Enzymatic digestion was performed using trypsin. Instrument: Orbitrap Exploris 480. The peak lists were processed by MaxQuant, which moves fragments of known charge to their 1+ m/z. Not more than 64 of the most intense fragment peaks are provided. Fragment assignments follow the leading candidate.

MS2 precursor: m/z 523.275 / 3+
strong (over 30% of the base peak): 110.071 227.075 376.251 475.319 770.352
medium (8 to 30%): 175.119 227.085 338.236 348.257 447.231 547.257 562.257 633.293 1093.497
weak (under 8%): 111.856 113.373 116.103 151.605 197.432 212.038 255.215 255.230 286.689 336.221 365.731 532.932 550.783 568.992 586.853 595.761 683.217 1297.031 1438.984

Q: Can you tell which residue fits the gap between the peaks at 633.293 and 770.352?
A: The residue mass of histidine (H) is 137.059, which matches the gap of 137.059.

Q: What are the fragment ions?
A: 175.119 y1 +R; 447.231 y4 +SNA; 562.257 y5 +D; 633.293 y6 +A; 770.352 y7 +H; 1093.497 y10 +PPE; 547.257 y10^2+; 376.251 b1 +[TMTpro]-A; 475.319 b2 +V; 348.257 a1; 110.071 immonium H

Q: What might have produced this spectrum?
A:
1. [TMTpro]-AVPPEHADSNAR, confident

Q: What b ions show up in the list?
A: b1 and b2.